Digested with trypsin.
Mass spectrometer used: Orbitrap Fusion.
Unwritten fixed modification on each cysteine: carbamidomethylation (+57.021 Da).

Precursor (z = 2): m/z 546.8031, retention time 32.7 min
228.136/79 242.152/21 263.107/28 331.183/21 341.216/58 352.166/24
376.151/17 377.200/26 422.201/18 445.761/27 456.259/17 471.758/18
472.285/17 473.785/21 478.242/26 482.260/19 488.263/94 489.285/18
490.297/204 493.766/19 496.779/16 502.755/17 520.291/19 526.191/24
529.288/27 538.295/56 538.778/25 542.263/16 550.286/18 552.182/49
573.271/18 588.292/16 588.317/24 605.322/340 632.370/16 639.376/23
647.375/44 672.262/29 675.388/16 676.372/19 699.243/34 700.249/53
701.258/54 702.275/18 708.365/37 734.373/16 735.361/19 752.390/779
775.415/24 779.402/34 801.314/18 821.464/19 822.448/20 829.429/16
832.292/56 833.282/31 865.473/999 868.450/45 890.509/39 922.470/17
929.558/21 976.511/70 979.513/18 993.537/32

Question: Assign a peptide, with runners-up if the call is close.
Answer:
#1 VQIFDTTLR (0.99)

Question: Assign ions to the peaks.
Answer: y4 at 490.297; y5 at 605.322; y6 at 752.390; y7 at 865.473; y8 at 993.537; b2 at 228.136; b3 at 341.216; y4-H2O at 472.285; y5-NH3 at 588.292; y6-H2O at 734.373; y6-NH3 at 735.361; y8-NH3 at 976.511; y8-H2O++ at 488.263; p-NH3++ at 538.295

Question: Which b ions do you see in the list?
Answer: b2 and b3.

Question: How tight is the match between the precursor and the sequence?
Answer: m/z (calc) = 546.8060; error = -5.4 ppm.

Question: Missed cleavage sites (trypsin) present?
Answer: Zero missed sites.

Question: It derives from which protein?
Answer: 2-isopropylmalate synthase (SAMN02927916_2037, A0ABY0LNF0, Flavobacterium anhuiense), residues 6 to 14 (other genes whose proteins hold it: 1).